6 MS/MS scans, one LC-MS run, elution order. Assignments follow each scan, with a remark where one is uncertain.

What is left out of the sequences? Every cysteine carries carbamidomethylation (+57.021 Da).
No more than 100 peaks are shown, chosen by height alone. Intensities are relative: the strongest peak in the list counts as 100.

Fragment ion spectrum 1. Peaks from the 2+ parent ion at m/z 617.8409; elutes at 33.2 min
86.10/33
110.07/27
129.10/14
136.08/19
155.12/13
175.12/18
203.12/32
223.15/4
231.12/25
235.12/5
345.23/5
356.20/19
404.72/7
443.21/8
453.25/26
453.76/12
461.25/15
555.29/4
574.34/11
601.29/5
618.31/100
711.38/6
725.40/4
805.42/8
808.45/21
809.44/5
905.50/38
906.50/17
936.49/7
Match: VMVPPHIGAGTR - 99%
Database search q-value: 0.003
Interpreted peaks:
905.50	y9
86.10	imm. L/I
203.12	a2
110.07	imm. H
453.25	y9(2+)
231.12	b2
808.45	y8
356.20	y7(2+)
175.12	y1
906.50	y9 iso1
461.25	y5
574.34	y6
404.72	y8(2+)
711.38	y7
235.12	PH internal

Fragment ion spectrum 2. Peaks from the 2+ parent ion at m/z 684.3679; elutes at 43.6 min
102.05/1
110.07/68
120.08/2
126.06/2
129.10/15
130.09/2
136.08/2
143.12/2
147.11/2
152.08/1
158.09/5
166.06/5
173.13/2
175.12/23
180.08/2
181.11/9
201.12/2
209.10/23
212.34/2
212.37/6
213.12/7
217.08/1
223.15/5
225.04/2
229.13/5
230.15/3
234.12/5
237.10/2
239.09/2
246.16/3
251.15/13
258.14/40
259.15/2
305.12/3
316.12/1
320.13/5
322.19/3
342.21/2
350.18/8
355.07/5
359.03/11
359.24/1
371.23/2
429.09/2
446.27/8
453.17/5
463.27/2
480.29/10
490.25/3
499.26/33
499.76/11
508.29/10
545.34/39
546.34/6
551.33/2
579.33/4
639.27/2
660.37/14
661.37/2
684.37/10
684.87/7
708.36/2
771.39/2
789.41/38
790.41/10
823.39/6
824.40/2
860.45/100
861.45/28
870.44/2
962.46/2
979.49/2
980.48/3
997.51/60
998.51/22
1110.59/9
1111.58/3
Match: SGILHAEDVSLAR - 99%
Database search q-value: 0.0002
Interpreted peaks:
860.45	y8
110.07	imm. H
997.51	y9
258.14	b3
545.34	y5
789.41	y7
499.26	y9(2+)
861.45	y8 iso1
175.12	y1
209.10	HA internal
998.51	y9 iso1
660.37	y6
251.15	LH internal
499.76	y9(2+) iso1
480.29	a5
790.41	y7 iso1
684.37	prec(2+)
508.29	b5
1110.59	y10
181.11	HA-28 internal
446.27	y4
684.87	prec(2+) iso1
546.34	y5 iso1
823.39	b8
223.15	LH-28 internal
453.17	HAED internal
158.09	y1-17
229.13	y2-17
1111.58	y10 iso1
490.25	y9-18(2+)
246.16	y2
322.19	LHA internal
230.15	a3
980.48	y9-17
259.15	b3 iso1
771.39	y7-18
979.49	y9-18
371.23	b4
173.13	SL-28 internal
201.12	SL internal
342.21	y3-17
708.36	b7
824.40	b8 iso1
359.24	y3
316.12	AED internal
102.05	imm. E

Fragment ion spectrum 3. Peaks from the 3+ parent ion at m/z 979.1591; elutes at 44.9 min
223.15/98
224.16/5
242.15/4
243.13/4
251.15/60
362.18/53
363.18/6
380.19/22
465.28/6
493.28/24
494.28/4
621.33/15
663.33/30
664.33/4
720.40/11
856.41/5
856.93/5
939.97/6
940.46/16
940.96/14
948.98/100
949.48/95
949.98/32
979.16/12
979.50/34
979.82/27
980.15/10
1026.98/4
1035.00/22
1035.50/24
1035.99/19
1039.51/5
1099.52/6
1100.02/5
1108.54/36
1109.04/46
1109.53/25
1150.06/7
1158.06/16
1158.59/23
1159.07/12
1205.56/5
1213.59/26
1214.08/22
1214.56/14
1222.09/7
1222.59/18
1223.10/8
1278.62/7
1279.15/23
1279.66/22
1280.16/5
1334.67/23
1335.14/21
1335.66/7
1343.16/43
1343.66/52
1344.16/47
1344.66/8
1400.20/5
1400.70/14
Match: HIEIQVFGDGKGNAVHLGERDCSLQR - 90%
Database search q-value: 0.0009
Interpreted peaks:
948.98	y17(2+)
223.15	a2
949.48	y17(2+) iso1
251.15	b2
362.18	b3-18
1343.66	y24(2+) iso1
1344.16	y24(2+) iso2
1109.04	y20(2+) iso1
1343.16	y24(2+)
1108.54	y20(2+)
979.50	prec(3+) iso1
949.98	y17(2+) iso2
663.33	y5
1213.59	y22-17(2+)
1109.53	y20(2+) iso2
1035.50	y19(2+) iso1
493.28	b4
1334.67	y24-17(2+)
1035.00	y19(2+)
380.19	b3
1035.99	y19(2+) iso2
1222.59	y22(2+) iso1
940.46	y17-17(2+)
1158.06	y21(2+)
621.33	b5
940.96	y17-17(2+) iso1
979.16	prec(3+)
720.40	b6
1344.66	y24(2+) iso3
1223.10	y22(2+) iso2
1222.09	y22(2+)
1278.62	y23(2+)
465.28	a4
363.18	b3-18 iso1
1099.52	y20-18(2+)
939.97	y17-18(2+)
1100.02	y20-18(2+) iso1
856.41	y15(2+)
224.16	a2 iso1
1039.51	b9
243.13	IE internal
664.33	y5 iso1
242.15	IQ internal

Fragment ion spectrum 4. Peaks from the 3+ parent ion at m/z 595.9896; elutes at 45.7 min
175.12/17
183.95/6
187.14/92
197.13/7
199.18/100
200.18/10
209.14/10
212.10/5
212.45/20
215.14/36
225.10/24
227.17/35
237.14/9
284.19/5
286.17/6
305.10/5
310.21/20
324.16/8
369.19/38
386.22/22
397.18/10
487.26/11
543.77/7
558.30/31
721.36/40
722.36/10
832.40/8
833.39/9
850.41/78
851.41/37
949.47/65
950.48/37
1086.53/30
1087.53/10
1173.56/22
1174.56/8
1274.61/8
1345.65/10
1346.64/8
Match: ILTIATSHVEYATPNR - 99%
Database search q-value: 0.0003
Interpreted peaks:
199.18	a2
187.14	LT-28 internal
850.41	y7
949.47	y8
721.36	y6
369.19	y3-17
851.41	y7 iso1
950.48	y8 iso1
215.14	LT internal
227.17	b2
558.30	y5
1086.53	y9
225.10	SH internal
1173.56	y10
386.22	y3
310.21	b3-18
175.12	y1
487.26	y4
1345.65	y12
397.18	ATSH internal
1087.53	y9 iso1
722.36	y6 iso1
200.18	a2 iso1
209.14	HV-28 internal
237.14	HV internal
833.39	y7-17
1346.64	y12 iso1
832.40	y7-18
1174.56	y10 iso1
1274.61	y11
543.77	y9(2+)
197.13	LT-18 internal
286.17	TIA internal
212.10	PN internal

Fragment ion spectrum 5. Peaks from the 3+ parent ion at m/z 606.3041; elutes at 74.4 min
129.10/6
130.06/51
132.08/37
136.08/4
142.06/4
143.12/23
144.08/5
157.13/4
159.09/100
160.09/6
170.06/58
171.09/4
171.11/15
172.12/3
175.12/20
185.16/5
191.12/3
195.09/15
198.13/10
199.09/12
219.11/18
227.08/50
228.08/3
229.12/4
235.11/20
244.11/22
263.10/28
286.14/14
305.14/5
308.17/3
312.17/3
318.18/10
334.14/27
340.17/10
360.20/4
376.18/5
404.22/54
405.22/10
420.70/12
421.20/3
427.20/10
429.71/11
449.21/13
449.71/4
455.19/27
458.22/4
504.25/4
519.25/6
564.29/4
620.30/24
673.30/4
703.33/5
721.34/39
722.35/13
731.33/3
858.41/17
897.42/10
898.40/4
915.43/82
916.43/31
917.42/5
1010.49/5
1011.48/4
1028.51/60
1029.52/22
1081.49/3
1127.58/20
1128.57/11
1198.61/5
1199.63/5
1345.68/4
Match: WGLDFAVIGHTTDTQR - 99%
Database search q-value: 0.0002
Interpreted peaks:
159.09	imm. W
915.43	y8
1028.51	y9
404.22	y3
721.34	y6
916.43	y8 iso1
263.10	DF internal
334.14	DFA internal
455.19	HTTD internal
620.30	y5
143.12	GL-28 internal
1029.52	y9 iso1
244.11	b2
1127.58	y10
235.11	DF-28 internal
175.12	y1
219.11	FA internal
858.41	y7
195.09	GH internal
171.11	GL internal
286.14	GLD internal
722.35	y6 iso1
449.21	y8-18(2+)
420.70	y7-18(2+)
1128.57	y10 iso1
429.71	y7(2+)
897.42	y8-18
318.18	FAV internal
160.09	imm. W iso1
519.25	y4
1199.63	y11 iso1
376.18	LDF internal
1198.61	y11
1010.49	y9-18
898.40	y8-17
449.71	y8-17(2+)
458.22	y8(2+)
564.29	y10(2+)
1345.68	y12
229.12	LD internal
308.17	IGH internal
421.20	y7-18(2+) iso1
191.12	FA-28 internal
172.12	GL internal iso1

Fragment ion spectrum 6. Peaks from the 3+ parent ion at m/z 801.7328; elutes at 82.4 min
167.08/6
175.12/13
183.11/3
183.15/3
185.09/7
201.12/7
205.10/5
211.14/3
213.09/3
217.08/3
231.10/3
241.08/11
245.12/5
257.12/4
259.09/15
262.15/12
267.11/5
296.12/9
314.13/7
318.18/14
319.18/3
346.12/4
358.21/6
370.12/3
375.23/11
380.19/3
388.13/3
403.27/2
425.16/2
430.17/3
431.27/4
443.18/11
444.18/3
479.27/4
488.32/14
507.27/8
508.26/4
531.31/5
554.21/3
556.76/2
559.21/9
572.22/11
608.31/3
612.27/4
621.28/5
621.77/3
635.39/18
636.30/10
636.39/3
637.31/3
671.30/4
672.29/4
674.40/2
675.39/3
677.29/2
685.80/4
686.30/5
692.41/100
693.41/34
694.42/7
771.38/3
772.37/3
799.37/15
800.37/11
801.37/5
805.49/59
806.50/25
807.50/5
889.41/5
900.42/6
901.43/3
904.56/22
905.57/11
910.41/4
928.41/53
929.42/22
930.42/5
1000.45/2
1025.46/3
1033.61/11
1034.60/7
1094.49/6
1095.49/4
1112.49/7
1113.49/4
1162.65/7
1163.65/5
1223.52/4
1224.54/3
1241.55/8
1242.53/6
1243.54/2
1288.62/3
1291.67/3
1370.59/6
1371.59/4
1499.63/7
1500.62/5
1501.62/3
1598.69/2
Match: GATAIHEYEPGEDEVLGFLLSR - 60%; alternatively GATAIHEYEPGDEEVLGFLLSR - 30%
The order of two neighbouring residues is in doubt.
Interpreted peaks (best match):
692.41	y6
805.49	y7
693.41	y6 iso1
806.50	y7 iso1
904.56	y8
635.39	y5
318.18	LGF internal
488.32	y4
175.12	y1
262.15	y2
1033.61	y9
375.23	y3
905.57	y8 iso1
559.21	HEYE internal
694.42	y6 iso2
1034.60	y9 iso1
201.12	LS internal
1499.63	b14
358.21	y3-17
1370.59	b13
245.12	y2-17
267.11	HE internal
205.10	GF internal
807.50	y7 iso2
686.30	b13(2+) iso1
685.80	b13(2+)
431.27	LGFL internal
1371.59	b13 iso1
675.39	y6-17
319.18	LGF internal iso1
636.39	y5 iso1
183.11	LS-18 internal
380.19	IHE internal
430.17	HEY internal
674.40	y6-18
1598.69	b15

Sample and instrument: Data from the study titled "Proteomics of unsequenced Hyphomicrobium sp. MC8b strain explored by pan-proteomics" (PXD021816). The sample was obtained from Hyphomicrobium sp. MC8b. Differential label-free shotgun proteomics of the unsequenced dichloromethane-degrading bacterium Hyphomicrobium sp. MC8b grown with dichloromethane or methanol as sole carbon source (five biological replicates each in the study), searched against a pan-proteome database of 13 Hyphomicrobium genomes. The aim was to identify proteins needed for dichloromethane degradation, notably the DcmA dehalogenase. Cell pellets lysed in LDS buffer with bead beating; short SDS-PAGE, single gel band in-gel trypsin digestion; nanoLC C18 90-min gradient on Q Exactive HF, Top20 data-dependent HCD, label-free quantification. The sample: strain: MC8b; material: cells; medium: mineral minimal medium; time: exponential phase; genome: PRJEB40967. For digestion, trypsin was used. The instrument in this experiment was Q Exactive HF.